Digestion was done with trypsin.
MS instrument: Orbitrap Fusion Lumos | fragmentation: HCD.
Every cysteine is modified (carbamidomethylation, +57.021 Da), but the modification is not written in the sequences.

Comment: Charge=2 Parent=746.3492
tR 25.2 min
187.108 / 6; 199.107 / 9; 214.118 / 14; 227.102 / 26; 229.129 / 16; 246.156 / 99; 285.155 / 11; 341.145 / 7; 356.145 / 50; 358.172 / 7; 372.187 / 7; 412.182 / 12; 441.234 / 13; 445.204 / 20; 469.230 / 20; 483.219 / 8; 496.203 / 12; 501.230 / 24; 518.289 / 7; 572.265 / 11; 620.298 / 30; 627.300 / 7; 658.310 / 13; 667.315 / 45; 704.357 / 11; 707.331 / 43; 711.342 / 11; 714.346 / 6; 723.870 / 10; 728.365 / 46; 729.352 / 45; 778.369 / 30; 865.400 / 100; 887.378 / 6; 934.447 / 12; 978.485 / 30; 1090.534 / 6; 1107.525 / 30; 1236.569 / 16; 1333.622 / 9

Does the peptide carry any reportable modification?
No, none.

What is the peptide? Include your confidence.
SAPEEISASPSSSSR (99%)

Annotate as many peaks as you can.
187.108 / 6 none; 199.107 / 9 PE-CO internal; 214.118 / 14 none; 227.102 / 26 PE internal; 229.129 / 16 none; 246.156 / 99 none; 285.155 / 11 none; 341.145 / 7 none; 356.145 / 50 PEE internal; 358.172 / 7 none; 372.187 / 7 none; 412.182 / 12 none; 441.234 / 13 none; 445.204 / 20 none; 469.230 / 20 PEEI internal; 483.219 / 8 none; 496.203 / 12 b5-H2O; 501.230 / 24 none; 518.289 / 7 none; 572.265 / 11 none; 620.298 / 30 y6; 627.300 / 7 b6; 658.310 / 13 y13-H2O++; 667.315 / 45 y13++; 704.357 / 11 none; 707.331 / 43 y7; 711.342 / 11 none; 714.346 / 6 none; 723.870 / 10 none; 728.365 / 46 none; 729.352 / 45 none; 778.369 / 30 y8; 865.400 / 100 y9; 887.378 / 6 none; 934.447 / 12 none; 978.485 / 30 y10; 1090.534 / 6 none; 1107.525 / 30 y11; 1236.569 / 16 y12; 1333.622 / 9 y13

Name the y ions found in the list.
y6, y7, y8, y9, y10, y11, y12 and y13.